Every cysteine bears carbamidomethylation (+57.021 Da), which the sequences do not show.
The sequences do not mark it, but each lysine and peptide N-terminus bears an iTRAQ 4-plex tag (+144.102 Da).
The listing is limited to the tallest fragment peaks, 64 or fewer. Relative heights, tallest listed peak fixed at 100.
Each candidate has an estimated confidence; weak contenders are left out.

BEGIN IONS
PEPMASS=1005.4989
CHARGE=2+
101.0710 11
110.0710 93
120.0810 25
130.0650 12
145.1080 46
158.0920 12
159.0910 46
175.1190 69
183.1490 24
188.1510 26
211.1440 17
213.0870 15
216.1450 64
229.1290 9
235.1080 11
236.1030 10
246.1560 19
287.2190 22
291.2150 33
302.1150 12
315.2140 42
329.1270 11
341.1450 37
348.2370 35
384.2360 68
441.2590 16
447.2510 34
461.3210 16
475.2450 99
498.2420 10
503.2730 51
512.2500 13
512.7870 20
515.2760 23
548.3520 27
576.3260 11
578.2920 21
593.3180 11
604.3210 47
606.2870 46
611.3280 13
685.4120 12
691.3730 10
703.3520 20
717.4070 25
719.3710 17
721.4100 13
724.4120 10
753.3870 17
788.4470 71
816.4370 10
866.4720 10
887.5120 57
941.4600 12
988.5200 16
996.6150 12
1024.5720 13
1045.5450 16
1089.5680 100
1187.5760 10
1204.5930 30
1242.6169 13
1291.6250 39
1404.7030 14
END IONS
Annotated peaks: 175.1190 -> y1+ +R | 246.1560 -> y2+ +A | 503.2730 -> y4+ +AW | 703.3520 -> y6+ +AE | 816.4370 -> y7+ +I | 988.5200 -> y9+ +TA | 1089.5680 -> y10+ +T | 1204.5930 -> y11+ +N[Deamidated] | 1291.6250 -> y12+ +S | 1404.7030 -> y13+ +L | 216.1450 -> b1+ +A | 315.2140 -> b2+ +V | 475.2450 -> b3+ +C | 606.2870 -> b4+ +M | 719.3710 -> b5+ +L | 158.0920 -> y1-NH3+ | 229.1290 -> y2-NH3+ | 1187.5760 -> y11-NH3+ | 188.1510 -> a1+ | 287.2190 -> a2+ | 447.2510 -> a3+ | 578.2920 -> a4+ | 691.3730 -> a5+ | 159.0910 -> immonium W | 145.1080 -> whole tag
Assignment: AVCMLSN[Deamidated]TTAIAEAWAR [99%]
Elemental formula: C83[13C]3H140N23[15N]O27S2 | Monoisotopic mass: 2008.9832 Da | Mass error: +0.0 ppm | Matched intensity: 49% | Bond coverage: 13 of 16 | Stretches of unproven order: T9-A10, A12-E13, A14-W15

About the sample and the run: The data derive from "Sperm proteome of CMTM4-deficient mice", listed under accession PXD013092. The specimen is from Mus musculus. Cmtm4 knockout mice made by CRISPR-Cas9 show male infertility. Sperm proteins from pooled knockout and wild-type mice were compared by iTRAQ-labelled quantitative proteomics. Recorded for this sample: material: sperm; itraq mix: Cmtm4 knockout and wild type. Enzymatic digestion was performed using trypsin. The spectra were recorded on Q Exactive.